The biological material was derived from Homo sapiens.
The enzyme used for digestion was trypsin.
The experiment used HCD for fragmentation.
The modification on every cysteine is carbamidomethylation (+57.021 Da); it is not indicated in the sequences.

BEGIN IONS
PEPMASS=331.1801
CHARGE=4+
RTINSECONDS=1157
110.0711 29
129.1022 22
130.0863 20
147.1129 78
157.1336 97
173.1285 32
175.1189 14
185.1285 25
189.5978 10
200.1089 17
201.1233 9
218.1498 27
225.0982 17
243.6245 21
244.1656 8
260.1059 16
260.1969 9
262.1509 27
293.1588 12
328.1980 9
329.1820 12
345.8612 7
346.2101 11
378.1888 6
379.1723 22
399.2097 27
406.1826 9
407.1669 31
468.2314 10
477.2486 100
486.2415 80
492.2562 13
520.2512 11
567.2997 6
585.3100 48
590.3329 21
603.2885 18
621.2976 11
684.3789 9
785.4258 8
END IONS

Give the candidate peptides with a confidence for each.
* QGTHITVVSHSR, near certain, 99%

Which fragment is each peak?
y1 = 175.1189; y2 = 262.1509; y3 = 399.2097; y3++ = 200.1089; y4 = 486.2415; y4++ = 243.6245; y5 = 585.3100; y5++ = 293.1588; y6 = 684.3789; y7 = 785.4258; y9+++ = 345.8612; y4-H2O = 468.2314; y5-H2O = 567.2997; b4-H2O = 406.1826; b4-NH3 = 407.1669; b5-NH3 = 520.2512; b6-NH3 = 621.2976; imm H = 110.0711

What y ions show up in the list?
y1, y2, y3, y4, y5, y6, y7 and y9.

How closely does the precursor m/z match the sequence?
The mass error is +1.1 ppm, as the calculated m/z is 331.1797.

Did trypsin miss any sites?
Missed sites: 0.

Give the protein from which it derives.
Pyruvate dehydrogenase E1 component subunit beta, mitochondrial (PDHB, P11177), residues 233 to 244.